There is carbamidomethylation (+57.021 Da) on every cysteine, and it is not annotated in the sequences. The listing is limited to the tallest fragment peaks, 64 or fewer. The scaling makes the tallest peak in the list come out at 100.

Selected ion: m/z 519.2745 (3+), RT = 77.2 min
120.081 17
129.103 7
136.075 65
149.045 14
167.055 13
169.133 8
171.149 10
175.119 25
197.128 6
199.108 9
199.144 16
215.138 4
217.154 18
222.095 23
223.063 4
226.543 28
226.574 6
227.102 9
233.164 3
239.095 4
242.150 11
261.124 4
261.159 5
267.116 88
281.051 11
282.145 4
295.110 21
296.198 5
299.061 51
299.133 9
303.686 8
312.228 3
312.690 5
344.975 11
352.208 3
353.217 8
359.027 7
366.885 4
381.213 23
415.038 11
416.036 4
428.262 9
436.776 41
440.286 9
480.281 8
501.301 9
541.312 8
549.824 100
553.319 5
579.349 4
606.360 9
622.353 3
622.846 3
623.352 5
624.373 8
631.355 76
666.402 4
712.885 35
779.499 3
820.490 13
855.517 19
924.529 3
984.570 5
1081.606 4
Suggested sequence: MYYPEPFRLALR - secure, 99%
Modifications: none
Calculated monoisotopic mass: 1554.8017 Da
Mass error: -0.0 ppm
Matched intensity: 58%
Backbone bonds with an ion: 6 of 11
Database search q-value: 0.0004
Protein: ABC-type dipeptide transport system, periplasmic component (Ferpe_1837, H9UEE5)
Position in protein: 162-173
Protein's organism: Fervidobacterium pennivorans
Stretches of unproven order: P6-L11
Assignments: 120.081 imm. F; 136.075 imm. Y; 175.119 y1; 199.108 PE-CO internal; 227.102 PE internal; 261.124 YP internal; 267.116 a2; 295.110 b2; 366.885 y9+++; 428.262 y7-NH3++; 436.776 y7++; 501.301 y8++; 541.312 y9-NH3++; 549.824 y9++; 622.353 y10-H2O++; 622.846 y10-NH3++; 623.352 y10-NH3++ isotope; 631.355 y10++; 712.885 y11++; 855.517 y7-NH3; 984.570 y8-NH3; 1081.606 y9-NH3

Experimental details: Sampled organism(s): Fervidobacterium pennivorans DSM 9078. Recorded for this sample: strain: DSM 9078; genome: CP003260. enzyme=trypsin. These spectra were measured on Orbitrap Exploris 480.